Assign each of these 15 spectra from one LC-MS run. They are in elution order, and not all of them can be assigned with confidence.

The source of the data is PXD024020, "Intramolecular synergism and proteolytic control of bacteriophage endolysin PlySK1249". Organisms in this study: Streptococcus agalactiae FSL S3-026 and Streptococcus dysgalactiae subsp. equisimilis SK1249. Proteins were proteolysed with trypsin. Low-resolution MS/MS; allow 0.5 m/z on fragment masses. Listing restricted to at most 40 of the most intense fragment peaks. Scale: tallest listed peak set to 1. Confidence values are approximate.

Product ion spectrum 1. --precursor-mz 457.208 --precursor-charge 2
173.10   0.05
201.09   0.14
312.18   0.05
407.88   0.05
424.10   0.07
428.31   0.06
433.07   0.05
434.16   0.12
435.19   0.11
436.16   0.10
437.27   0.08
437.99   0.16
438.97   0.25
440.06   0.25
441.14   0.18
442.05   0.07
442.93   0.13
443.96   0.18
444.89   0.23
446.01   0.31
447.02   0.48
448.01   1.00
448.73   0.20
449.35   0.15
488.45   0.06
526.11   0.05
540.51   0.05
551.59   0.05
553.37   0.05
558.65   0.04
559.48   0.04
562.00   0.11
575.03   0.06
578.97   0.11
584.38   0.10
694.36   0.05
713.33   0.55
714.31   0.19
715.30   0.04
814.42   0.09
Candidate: VTEDMYR
ID confidence: 0.98
Lower-ranked matches: none in contention
Modified residues: none | Matched intensity: 36%
Matched peaks: a2 173.10 | b2 201.09 | b3-H2O 312.18 | y6++ 407.88 | p-H2O++ 448.01 | y4 584.38 | y5 713.33 | y5 isotope 714.31 | y6 814.42

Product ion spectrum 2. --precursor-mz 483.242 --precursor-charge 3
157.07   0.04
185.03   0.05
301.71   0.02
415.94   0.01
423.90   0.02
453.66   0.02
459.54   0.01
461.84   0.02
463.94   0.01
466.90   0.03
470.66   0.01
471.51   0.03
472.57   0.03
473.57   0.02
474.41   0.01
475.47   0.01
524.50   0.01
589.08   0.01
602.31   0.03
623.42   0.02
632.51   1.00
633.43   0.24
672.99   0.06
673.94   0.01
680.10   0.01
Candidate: AISEDAMKPAESAK
ID confidence: 0.90
Lower-ranked matches: none in contention
Modified residues: none | Matched intensity: 68%
Matched peaks: a2 157.07 | b2 185.03 | b8++ 423.90 | y9++ 466.90 | y6 602.31 | y12++ 632.51

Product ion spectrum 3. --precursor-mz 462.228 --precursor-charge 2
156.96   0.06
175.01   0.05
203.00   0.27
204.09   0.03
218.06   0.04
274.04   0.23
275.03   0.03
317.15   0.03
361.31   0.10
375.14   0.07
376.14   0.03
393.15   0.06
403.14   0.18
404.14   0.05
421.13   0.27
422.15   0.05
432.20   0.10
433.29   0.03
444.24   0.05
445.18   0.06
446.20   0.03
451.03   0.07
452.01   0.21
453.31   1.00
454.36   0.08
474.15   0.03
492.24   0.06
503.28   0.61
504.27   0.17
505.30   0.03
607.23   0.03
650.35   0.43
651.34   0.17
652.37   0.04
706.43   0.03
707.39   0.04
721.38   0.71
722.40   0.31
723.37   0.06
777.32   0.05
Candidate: SDAFADVAK
ID confidence: 0.99
Lower-ranked matches: none in contention
Modified residues: none | Matched intensity: 85%
Matched peaks: a2 175.01 | b2 203.00 | y2 218.06 | b3 274.04 | y3 317.15 | y7++ 361.31 | a4 393.15 | b4-H2O 403.14 | b4-H2O isotope 404.14 | b4 421.13 | b4 isotope 422.15 | y4 432.20 | y4 isotope 433.29 | p-H2O++ 453.31 | b5-H2O 474.15 | b5 492.24 | y5 503.28 | y5 isotope 504.27 | b6 607.23 | y6 650.35 | y6 isotope 651.34 | b7 706.43 | y7 721.38 | y7 isotope 722.40 | b8 777.32

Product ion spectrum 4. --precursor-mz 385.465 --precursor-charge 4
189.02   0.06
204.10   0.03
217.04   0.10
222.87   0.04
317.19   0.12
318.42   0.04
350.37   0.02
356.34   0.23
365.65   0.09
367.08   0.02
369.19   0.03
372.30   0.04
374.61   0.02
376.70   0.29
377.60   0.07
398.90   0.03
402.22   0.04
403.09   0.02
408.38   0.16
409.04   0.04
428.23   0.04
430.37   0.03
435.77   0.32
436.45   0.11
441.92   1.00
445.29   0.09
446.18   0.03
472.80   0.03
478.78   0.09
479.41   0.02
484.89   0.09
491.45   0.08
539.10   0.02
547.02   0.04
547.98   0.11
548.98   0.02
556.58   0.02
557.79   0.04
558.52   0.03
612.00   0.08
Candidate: SEAHSMKPIIQIGK
ID confidence: 0.99
Lower-ranked matches: none in contention
Modified residues: none | Matched intensity: 64%
Matched peaks: a2 189.02 | y2 204.10 | b2 217.04 | y3 317.19 | b10+++ 365.65 | b11+++ 408.38 | y12-H2O+++ 435.77 | y12+++ 441.92 | y4 445.29 | y4 isotope 446.18 | y13+++ 484.89 | b9++ 491.45 | b10++ 547.98 | y10++ 557.79 | b11++ 612.00

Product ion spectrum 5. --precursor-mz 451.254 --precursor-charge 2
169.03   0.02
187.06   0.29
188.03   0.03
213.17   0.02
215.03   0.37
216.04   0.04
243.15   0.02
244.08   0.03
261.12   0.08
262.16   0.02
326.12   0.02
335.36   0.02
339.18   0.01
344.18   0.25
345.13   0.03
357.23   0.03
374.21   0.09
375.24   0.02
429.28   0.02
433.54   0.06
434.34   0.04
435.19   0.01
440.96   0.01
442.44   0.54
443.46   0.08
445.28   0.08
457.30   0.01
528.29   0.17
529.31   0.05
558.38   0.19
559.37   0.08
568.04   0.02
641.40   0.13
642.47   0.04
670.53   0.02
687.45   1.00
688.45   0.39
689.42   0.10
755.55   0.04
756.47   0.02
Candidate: DVELALNK
ID confidence: 0.99
Lower-ranked matches: none in contention
Modified residues: none | Matched intensity: 88%
Matched peaks: a2 187.06 | b2 215.03 | y2-H2O 243.15 | y2-NH3 244.08 | y2 261.12 | b3-H2O 326.12 | y6-H2O++ 335.36 | b3 344.18 | y3-NH3 357.23 | y3 374.21 | y3 isotope 375.24 | p-H2O++ 442.44 | y4 445.28 | b5 528.29 | b5 isotope 529.31 | y5 558.38 | y5 isotope 559.37 | b6 641.40 | b6 isotope 642.47 | y6 687.45 | y6 isotope 688.45 | b7 755.55

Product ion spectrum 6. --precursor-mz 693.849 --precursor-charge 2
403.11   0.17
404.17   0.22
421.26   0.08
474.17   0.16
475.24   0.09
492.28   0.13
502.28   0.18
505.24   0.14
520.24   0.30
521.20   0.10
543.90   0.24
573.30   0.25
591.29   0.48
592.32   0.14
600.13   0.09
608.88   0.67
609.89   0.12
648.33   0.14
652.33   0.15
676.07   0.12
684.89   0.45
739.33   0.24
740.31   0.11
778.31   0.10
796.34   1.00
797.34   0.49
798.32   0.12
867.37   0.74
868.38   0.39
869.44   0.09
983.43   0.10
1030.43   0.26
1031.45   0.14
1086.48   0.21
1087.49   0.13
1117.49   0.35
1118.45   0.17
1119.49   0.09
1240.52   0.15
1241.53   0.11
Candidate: VAVSYAGSFTDAAK
ID confidence: 0.99
Lower-ranked matches: none in contention
Modified residues: none | Matched intensity: 82%
Matched peaks: y4 404.17 | a5 492.28 | b5-H2O 502.28 | y5 505.24 | b5 520.24 | b5 isotope 521.20 | b6-H2O 573.30 | b6 591.29 | b6 isotope 592.32 | y12++ 608.88 | b7 648.33 | y6 652.33 | p-H2O++ 684.89 | y7 739.33 | y7 isotope 740.31 | y8-H2O 778.31 | y8 796.34 | y8 isotope 797.34 | y9 867.37 | y9 isotope 868.38 | b10 983.43 | y10 1030.43 | y10 isotope 1031.45 | y11 1117.49 | y11 isotope 1118.45 | b13 1240.52 | b13 isotope 1241.53

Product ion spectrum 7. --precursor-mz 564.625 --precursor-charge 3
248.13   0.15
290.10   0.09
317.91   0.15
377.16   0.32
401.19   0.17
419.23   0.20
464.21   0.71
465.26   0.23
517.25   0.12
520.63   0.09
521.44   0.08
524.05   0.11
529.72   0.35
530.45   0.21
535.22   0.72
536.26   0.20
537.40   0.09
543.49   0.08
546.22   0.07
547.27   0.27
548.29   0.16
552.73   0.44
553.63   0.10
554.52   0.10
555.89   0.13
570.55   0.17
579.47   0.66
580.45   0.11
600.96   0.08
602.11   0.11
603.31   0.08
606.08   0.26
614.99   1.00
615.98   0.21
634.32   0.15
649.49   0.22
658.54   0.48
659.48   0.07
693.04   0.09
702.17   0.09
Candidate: LSHYITLTEVASSDR
ID confidence: 0.90
Lower-ranked matches: none in contention
Modified residues: none | Matched intensity: 57%
Matched peaks: y2 290.10 | y3 377.16 | y4 464.21 | y5-H2O 517.25 | b9++ 529.72 | y5 535.22 | y5 isotope 536.26 | b10++ 579.47 | b11++ 614.99 | y6 634.32 | b12-H2O++ 649.49 | b12++ 658.54 | b13-H2O++ 693.04 | b13++ 702.17

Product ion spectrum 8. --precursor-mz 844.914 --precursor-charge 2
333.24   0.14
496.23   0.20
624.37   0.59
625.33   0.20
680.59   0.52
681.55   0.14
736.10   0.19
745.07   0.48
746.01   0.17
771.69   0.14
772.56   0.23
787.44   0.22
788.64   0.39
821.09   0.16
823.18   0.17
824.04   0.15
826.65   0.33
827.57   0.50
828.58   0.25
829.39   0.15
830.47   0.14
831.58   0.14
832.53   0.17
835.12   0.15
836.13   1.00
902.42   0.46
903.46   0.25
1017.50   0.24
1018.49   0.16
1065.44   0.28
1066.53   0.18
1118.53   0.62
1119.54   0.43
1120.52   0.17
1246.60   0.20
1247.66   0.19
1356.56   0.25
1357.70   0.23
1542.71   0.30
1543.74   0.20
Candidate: LSELQTDYDKYWK
ID confidence: 0.99
Lower-ranked matches: none in contention
Modified residues: none | Matched intensity: 72%
Matched peaks: y2 333.24 | y3 496.23 | y4 624.37 | y4 isotope 625.33 | y10++ 680.59 | y11-H2O++ 736.10 | y11++ 745.07 | b7 787.44 | y12++ 788.64 | p-H2O++ 836.13 | y6 902.42 | y6 isotope 903.46 | y7 1017.50 | y7 isotope 1018.49 | b9 1065.44 | b9 isotope 1066.53 | y8 1118.53 | y8 isotope 1119.54 | y9 1246.60 | y9 isotope 1247.66 | b11 1356.56 | b11 isotope 1357.70 | b12 1542.71 | b12 isotope 1543.74

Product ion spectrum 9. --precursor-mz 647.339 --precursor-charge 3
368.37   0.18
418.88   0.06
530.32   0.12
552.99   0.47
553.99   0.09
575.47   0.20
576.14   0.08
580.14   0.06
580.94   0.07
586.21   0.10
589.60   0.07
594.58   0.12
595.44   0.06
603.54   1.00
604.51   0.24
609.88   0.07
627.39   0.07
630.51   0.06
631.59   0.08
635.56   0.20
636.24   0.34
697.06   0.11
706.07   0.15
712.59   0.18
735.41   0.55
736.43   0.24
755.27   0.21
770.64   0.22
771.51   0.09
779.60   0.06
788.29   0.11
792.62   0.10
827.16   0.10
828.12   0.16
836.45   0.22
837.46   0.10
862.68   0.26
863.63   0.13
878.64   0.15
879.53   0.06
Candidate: VVALFNQM(+15.99)NATPTFGSVK
ID confidence: 0.60
Lower-ranked matches: none in contention
Matched peaks: y7++ 368.37 | y8++ 418.88 | b5 530.32 | b10++ 552.99 | b11++ 603.54 | b6-NH3 627.39 | y13++ 706.07 | y7 735.41 | y7 isotope 736.43 | y14++ 779.60 | y8 836.45 | y8 isotope 837.46

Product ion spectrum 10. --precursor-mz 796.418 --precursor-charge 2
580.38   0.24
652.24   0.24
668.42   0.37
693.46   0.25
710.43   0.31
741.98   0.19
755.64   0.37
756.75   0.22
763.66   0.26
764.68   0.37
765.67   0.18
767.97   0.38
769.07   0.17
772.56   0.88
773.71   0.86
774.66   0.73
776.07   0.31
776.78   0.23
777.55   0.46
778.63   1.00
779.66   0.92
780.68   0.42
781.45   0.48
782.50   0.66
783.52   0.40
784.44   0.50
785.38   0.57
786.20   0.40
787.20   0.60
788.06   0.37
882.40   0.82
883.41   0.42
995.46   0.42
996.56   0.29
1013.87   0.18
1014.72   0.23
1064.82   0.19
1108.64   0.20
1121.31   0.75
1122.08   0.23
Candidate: QLLELITEM(+15.99)EGTAK
ID confidence: 0.90
Lower-ranked matches: none in contention
Modified residues: oxidation on M9 | Matched intensity: 25%
Matched peaks: b5-NH3 580.38 | y6 652.24 | b6-NH3 693.46 | b6 710.43 | y7 781.45 | p-H2O++ 787.20 | y8 882.40 | y8 isotope 883.41 | y9 995.46 | y9 isotope 996.56 | y10 1108.64

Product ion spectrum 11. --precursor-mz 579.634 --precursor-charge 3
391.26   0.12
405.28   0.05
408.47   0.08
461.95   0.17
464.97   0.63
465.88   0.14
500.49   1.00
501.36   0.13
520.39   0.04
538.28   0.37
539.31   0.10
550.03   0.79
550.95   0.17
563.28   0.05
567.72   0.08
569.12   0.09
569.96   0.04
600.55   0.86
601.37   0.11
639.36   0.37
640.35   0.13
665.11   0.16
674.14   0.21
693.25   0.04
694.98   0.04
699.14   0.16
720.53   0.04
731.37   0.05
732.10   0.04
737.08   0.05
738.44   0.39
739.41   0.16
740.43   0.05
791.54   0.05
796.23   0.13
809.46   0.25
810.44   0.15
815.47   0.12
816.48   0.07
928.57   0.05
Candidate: FRPDADILAVTFDEK
ID confidence: 0.99
Lower-ranked matches: none in contention
Modified residues: none | Matched intensity: 84%
Matched peaks: y3 391.26 | y7++ 405.28 | b7++ 408.47 | y8++ 461.95 | b8++ 464.97 | b9++ 500.49 | y4-H2O 520.39 | y4 538.28 | y4 isotope 539.31 | b10++ 550.03 | b11++ 600.55 | y5 639.36 | y5 isotope 640.35 | b12-H2O++ 665.11 | b12++ 674.14 | b13++ 731.37 | y6 738.44 | y6 isotope 739.41 | y7-H2O 791.54 | b14++ 796.23 | y7 809.46 | y7 isotope 810.44 | b7 815.47 | b7 isotope 816.48 | b8 928.57

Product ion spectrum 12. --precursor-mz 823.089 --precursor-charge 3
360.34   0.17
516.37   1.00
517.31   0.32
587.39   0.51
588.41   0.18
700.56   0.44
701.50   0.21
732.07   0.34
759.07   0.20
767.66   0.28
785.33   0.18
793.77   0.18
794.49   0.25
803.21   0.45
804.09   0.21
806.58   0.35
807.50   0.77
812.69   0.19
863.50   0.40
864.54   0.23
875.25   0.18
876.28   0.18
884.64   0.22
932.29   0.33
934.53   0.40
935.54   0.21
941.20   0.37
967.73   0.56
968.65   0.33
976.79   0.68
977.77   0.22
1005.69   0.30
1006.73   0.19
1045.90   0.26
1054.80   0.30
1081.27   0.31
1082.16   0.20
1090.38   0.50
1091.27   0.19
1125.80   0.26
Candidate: GKENVASVTFADNEAAYLAGVAAAK
ID confidence: 0.90
Lower-ranked matches: none in contention
Modified residues: none | Matched intensity: 62%
Matched peaks: y4 360.34 | y6 516.37 | y6 isotope 517.31 | y7 587.39 | y7 isotope 588.41 | y8 700.56 | y8 isotope 701.50 | b14++ 732.07 | b15++ 767.66 | b8 785.33 | b16++ 803.21 | y9 863.50 | y9 isotope 864.54 | b17++ 884.64 | y10 934.53 | y10 isotope 935.54 | b18++ 941.20 | b19++ 976.79 | y11 1005.69 | y11 isotope 1006.73 | b21++ 1054.80 | b22++ 1090.38 | b23++ 1125.80

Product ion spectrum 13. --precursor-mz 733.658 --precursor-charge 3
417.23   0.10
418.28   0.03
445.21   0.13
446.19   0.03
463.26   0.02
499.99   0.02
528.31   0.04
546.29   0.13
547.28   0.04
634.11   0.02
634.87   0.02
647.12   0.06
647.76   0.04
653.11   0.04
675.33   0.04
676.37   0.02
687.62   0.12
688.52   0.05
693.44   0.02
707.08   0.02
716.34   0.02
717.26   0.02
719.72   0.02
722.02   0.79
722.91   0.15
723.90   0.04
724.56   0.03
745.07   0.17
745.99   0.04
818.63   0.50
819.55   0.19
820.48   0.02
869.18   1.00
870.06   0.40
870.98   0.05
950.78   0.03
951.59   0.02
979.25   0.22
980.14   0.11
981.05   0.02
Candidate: ELGYTFDPFMGNGGDWQHK
ID confidence: 0.90
Lower-ranked matches: none in contention
Modified residues: none | Matched intensity: 49%
Matched peaks: b4-H2O 445.21 | b4-H2O isotope 446.19 | b5-H2O or y14+++ 546.29 | y16+++ 634.11 | y17+++ 653.11 | y12++ 687.62 | y13++ 745.07 | y14++ 818.63 | y15++ 869.18 | y17++ 979.25

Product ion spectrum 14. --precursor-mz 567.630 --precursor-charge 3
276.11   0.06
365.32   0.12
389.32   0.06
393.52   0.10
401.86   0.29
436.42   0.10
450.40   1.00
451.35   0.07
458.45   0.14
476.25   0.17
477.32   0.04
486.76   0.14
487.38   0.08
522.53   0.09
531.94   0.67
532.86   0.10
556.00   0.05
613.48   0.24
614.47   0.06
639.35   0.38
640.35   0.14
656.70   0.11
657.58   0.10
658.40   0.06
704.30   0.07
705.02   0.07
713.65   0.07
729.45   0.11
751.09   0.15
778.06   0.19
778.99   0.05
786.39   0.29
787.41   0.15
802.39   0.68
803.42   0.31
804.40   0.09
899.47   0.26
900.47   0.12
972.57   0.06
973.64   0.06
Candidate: VTGESALAGIYYSLEK
ID confidence: 0.99
Lower-ranked matches: none in contention
Modified residues: none | Matched intensity: 83%
Matched peaks: y2 276.11 | b8++ 365.32 | y3 389.32 | y6++ 401.86 | b10++ 450.40 | y7++ 458.45 | y4 476.25 | y4 isotope 477.32 | y8++ 486.76 | y9++ 522.53 | b11++ 531.94 | b12++ 613.48 | y5 639.35 | b13++ 656.70 | b14-H2O++ 704.30 | b8 729.45 | y14++ 751.09 | b15++ 778.06 | b9 786.39 | b9 isotope 787.41 | y6 802.39 | y6 isotope 803.42 | b10 899.47 | b10 isotope 900.47 | y8 972.57

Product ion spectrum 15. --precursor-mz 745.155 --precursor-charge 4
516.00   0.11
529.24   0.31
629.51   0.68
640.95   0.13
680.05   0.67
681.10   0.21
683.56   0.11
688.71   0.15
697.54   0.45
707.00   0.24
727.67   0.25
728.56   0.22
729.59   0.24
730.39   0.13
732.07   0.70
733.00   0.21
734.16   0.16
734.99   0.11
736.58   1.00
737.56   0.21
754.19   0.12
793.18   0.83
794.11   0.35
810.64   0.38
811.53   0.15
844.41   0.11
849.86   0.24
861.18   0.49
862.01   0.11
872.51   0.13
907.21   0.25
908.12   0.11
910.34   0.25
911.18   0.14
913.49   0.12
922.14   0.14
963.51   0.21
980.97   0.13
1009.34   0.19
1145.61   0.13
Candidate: LTISNETTTGFDILITNIKDDNGIAAVK
ID confidence: 0.90
Lower-ranked matches: none in contention
Modified residues: none | Matched intensity: 57%
Matched peaks: y10++ 516.00 | b5 or y15+++ 529.24 | y12++ 629.51 | y13++ 680.05 | b13++ 697.54 | y20+++ 707.00 | y14++ 736.58 | b14++ 754.19 | y15++ 793.18 | b15++ 810.64 | y16++ 849.86 | b16++ 861.18 | y17++ 907.21 | y26+++ 922.14 | y18++ 980.97 | y19++ 1009.34